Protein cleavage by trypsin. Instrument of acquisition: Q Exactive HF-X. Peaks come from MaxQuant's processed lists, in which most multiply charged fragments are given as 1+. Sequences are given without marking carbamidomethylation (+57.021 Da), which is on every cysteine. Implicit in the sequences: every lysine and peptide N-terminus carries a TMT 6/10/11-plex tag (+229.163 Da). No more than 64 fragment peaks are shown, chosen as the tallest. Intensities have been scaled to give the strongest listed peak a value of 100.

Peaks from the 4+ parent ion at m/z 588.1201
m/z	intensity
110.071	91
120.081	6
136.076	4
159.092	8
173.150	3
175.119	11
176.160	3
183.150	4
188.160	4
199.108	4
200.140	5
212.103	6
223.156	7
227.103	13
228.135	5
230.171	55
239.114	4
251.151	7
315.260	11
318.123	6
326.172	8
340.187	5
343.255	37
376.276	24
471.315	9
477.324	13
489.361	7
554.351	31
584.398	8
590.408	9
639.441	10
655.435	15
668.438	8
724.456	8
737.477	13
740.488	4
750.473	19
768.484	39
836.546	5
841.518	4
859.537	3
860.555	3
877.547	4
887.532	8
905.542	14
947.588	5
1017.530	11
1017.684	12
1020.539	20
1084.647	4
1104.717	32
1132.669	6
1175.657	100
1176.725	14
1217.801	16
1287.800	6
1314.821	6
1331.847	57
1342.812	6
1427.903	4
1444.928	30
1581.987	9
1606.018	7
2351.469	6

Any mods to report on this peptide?
No, nothing to report.

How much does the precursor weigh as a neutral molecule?
Mass (neutral) 2348.451 Da, computed as (m/z − 1.00728) × 4.

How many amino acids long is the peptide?
15 residues long.

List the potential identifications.
LPNLTHLNLSGNKLK, near certain

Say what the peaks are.
- imm. H, 110.071
- y8, 1331.847
- tag ion, 230.171
- b5, 768.484
- b1, 343.255
- y6, 1104.717
- b3, 554.351
- y9, 1444.928
- y1, 376.276
- b5-H2O, 750.473
- y7, 1217.801
- b6, 905.542
- y5, 1017.684
- a1, 315.260
- y10, 1581.987
- b6-H2O, 887.532
- int(HL-CO), 223.156
- int(HL), 251.151
- y2, 489.361
- b8, 1132.669
- int(PN), 212.103
- y8-NH3, 1314.821
- int(NL), 228.135
- int(NL-CO), 200.140
- a6, 877.547
- int(TH), 239.114
- a5, 740.488
- y9-NH3, 1427.903

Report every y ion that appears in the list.
y1, y2, y5, y6, y7, y8, y9 and y10.

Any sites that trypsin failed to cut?
1 altogether: after K13.